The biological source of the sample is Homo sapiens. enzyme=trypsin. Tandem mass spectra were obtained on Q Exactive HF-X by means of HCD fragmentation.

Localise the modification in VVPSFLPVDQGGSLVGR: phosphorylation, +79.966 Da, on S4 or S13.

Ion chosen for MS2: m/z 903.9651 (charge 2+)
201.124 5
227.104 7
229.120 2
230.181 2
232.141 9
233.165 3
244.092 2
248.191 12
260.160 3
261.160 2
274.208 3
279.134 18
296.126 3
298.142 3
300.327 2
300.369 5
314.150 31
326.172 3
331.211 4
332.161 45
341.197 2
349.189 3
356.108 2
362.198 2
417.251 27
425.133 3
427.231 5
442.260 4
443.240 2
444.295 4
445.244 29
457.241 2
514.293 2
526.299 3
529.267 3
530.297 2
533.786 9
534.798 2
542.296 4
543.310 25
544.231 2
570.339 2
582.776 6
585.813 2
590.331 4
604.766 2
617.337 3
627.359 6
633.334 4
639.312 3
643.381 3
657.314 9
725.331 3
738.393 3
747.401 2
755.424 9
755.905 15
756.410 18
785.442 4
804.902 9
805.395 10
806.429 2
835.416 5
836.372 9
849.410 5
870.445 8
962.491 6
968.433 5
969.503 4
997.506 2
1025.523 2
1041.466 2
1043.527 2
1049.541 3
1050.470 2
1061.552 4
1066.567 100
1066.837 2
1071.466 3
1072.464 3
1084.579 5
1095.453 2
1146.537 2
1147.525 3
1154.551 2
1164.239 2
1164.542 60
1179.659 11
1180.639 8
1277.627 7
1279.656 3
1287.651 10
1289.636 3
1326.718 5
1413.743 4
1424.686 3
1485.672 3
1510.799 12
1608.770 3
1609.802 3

The site of modification is S13; the peptide is VVPSFLPVDQGGS(+79.97)LVGR. The assignment to S13 agrees with y11++ at 582.776, y11 at 1164.542 and y12 at 1277.627, while the assignment to S4 does not.

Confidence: 0.99
Annotation: y2 at 232.14, int(FL-CO) at 233.17, int(DQ) at 244.09, int(FL) at 261.16, int(PSF-H2O) at 314.15, y3 at 331.21, int(PSF) at 332.16, y4 at 444.30, int(PSFL) at 445.24, b5 at 530.30, y11-H3PO4++ at 533.79, int(PSFLP) at 542.30, y6-H3PO4 at 570.34, y11++ at 582.78, y12-H3PO4++ at 590.33, y7-H3PO4 at 627.36, y12++ at 639.31, b6 at 643.38, y7 at 725.33, y8-H3PO4 at 755.42, y15-H3PO4++ at 755.91, y15-H3PO4++ 13C at 756.41, y15++ at 804.90, y8-NH3 at 836.37, y9-H3PO4 at 870.45, y9 at 968.43, y10-H3PO4 at 969.50, y10-NH3 at 1050.47, y11-H3PO4 at 1066.57, y11-H2O at 1146.54, y11-NH3 at 1147.53, y11 at 1164.54, y12-H3PO4 at 1179.66, y12 at 1277.63, y13-H3PO4 at 1326.72, y14-H3PO4 at 1413.74, y13 at 1424.69, y15-H3PO4 at 1510.80, y15 at 1608.77